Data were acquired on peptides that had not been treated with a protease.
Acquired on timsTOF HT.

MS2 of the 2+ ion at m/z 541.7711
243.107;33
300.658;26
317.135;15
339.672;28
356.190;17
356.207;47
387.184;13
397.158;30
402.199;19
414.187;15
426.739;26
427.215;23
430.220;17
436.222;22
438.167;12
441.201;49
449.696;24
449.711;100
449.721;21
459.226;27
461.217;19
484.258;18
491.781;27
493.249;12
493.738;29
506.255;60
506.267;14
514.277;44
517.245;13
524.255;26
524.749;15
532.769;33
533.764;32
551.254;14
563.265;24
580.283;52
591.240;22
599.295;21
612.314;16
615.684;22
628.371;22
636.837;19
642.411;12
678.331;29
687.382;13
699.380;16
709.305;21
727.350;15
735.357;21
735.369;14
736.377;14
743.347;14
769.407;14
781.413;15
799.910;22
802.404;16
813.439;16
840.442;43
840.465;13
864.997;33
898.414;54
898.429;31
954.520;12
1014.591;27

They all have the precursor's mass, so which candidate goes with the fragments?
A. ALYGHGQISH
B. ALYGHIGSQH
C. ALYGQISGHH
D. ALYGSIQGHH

Result: A, ALYGHGQISH. Matched fragment ions of the b and y series: 12 for A, 6 for B, 6 for C and 6 for D.

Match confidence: 0.99
Fragment assignments:
y2	243.11
y6^2+	339.67
y3	356.19
y8-NH3^2+	441.20
y8^2+	449.71
y4	484.26
y9^2+	506.26
b5-H2O	524.26
p-H2O^2+	532.77
b6	599.30
y6	678.33
b7	727.35
y7	735.36
b8	840.44
y8	898.41